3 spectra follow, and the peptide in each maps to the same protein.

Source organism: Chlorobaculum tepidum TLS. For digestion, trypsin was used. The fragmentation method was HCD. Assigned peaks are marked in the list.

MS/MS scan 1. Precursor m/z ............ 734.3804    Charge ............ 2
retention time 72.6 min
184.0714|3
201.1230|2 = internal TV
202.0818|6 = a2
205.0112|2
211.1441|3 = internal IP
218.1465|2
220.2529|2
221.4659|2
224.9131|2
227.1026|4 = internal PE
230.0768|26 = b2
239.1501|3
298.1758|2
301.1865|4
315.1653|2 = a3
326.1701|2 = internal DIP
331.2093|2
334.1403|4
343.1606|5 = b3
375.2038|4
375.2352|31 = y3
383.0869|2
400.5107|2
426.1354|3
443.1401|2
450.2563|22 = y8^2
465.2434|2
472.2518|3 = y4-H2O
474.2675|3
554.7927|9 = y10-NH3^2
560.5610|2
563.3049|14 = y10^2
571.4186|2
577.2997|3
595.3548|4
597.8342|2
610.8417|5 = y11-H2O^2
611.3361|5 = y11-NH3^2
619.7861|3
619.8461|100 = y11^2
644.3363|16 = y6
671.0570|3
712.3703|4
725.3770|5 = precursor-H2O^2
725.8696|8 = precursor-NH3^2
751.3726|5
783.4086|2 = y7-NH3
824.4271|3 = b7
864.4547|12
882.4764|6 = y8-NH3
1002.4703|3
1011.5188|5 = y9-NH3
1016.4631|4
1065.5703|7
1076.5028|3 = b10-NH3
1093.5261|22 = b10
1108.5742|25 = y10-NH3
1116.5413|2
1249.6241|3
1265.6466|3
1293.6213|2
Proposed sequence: NDIPEVRPGDTVR (confident, 99%)

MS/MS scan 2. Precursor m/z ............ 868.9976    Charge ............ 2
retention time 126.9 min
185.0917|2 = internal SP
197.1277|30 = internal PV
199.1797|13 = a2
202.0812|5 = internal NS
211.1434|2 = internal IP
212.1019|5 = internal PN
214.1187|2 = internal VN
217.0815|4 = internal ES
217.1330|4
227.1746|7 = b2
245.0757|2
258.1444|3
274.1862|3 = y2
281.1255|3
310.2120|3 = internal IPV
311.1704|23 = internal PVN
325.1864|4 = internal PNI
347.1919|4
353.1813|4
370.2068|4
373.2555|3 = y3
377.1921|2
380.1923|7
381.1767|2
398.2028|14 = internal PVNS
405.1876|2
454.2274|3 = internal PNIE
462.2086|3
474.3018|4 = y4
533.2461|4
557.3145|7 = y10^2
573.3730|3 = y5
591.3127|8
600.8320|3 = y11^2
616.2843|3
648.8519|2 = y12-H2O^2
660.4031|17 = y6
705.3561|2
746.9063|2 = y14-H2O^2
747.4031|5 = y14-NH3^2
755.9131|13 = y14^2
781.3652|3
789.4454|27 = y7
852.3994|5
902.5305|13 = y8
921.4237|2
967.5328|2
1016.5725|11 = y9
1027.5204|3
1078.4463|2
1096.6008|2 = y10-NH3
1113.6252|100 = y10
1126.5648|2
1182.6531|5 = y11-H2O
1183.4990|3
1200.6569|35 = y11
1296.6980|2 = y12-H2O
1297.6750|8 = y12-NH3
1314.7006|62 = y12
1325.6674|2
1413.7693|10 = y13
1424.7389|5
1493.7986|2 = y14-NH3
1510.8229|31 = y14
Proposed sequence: IIPVNSPNIESVTVVR (confident, 99%)

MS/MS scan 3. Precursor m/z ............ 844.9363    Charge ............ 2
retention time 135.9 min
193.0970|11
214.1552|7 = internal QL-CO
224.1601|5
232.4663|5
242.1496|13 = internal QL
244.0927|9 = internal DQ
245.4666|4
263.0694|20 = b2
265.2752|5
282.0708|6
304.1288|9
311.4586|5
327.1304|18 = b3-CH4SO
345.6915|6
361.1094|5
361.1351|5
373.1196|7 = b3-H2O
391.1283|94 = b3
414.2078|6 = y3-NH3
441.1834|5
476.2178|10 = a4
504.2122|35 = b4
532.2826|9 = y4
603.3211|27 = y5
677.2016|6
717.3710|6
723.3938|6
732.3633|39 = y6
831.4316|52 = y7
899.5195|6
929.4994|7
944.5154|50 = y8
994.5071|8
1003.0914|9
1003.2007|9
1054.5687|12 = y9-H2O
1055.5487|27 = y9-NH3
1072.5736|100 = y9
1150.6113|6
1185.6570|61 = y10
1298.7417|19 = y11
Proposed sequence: M[+15.9949]DQLIQLVEATQQR (confident, 99%)

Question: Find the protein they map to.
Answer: Large ribosomal subunit protein bL19 (rplS, Q8KD91).

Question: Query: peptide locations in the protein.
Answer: MDQLIQLVEATQQR (1-14), NDIPEVRPGDTVR (15-27), IIPVNSPNIESVTVVR (73-88).

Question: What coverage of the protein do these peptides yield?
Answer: Coverage: 43 of 121 residues, 36%.